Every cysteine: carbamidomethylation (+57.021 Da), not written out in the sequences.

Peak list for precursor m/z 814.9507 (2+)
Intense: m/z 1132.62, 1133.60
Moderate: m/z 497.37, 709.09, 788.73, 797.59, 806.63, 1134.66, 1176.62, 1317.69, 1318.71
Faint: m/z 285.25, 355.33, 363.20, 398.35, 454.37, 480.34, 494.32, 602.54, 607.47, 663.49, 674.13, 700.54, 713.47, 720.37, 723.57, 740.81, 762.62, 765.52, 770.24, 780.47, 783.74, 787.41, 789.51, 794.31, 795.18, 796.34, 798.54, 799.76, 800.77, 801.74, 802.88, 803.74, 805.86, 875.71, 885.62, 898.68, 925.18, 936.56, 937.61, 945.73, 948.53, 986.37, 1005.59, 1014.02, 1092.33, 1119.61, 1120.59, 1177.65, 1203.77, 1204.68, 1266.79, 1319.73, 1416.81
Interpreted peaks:
- y(3), 363.20
- a(4), 398.35
- b(5)-NH3, 480.34
- y(4), 494.32
- b(5), 497.37
- y(11)(2+), 602.54
- y(5), 607.47
- y(13)(2+), 709.09
- y(6), 720.37
- b(8)-H2O, 762.62
- y(14)(2+), 765.52
- b(8), 780.47
- parent-H2O(2+), 805.86
- y(8), 936.56
- b(10)-NH3, 1005.59
- y(10), 1132.62
- y(10) iso1, 1133.60
- y(11), 1203.77
- y(11) iso1, 1204.68
- b(12), 1266.79
- y(12), 1317.69
- y(12) iso1, 1318.71
- y(13), 1416.81
Proposed peptide: VLVNAPVSEILMSEK
How sure: 0.99
Mods: none | Chemical formula: C72H125N17O23S | Calculated mass: 1627.8855 Da | Error: +0.8 ppm | Intensity explained: 52% | Cleavages seen: 11 of 14 | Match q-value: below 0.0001 | Neutral mass: 1627.887 Da

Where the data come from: Origin (species): Magallana gigas. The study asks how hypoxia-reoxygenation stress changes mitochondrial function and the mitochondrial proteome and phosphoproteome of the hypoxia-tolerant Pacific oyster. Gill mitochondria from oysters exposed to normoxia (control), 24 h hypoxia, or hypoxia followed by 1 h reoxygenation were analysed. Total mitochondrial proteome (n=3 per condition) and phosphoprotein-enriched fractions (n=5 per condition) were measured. Recorded for this sample: material: gill mitochondria; extract: phosphoprotein-enriched mitochondrial proteins. Digestion enzyme: trypsin. The fragment scans are low resolution (about ±0.5 m/z).